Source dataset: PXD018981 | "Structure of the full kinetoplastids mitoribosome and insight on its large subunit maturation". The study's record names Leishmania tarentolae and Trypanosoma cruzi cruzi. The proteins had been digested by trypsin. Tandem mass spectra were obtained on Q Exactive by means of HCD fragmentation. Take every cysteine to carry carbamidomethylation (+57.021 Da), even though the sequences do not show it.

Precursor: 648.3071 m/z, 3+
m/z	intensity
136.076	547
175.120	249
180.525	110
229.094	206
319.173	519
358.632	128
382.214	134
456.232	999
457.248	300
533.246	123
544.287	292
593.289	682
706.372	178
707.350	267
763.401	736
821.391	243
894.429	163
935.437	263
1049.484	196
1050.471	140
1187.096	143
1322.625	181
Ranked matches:
1) RATQSYNNNMGLHHSGR	0.99
Modifications: none
Chemical formula: C78H123N31O26S
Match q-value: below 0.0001
Taxon: Leishmania tarentolae
Matched peaks: {"y1+ +R": 175.12, "y3+ +SG": 319.17, "y4+ +H": 456.23, "y5+ +H": 593.29, "y6+ +L": 706.37, "y7+ +G": 763.40, "y8+ +M": 894.43, "b4+": 457.25, "b5+ +S": 544.29, "b6+ +Y": 707.35, "b7+ +N": 821.39, "b8+ +N": 935.44, "b9+ +N": 1049.48, "int. NN": 229.09, "Imm-Y": 136.08}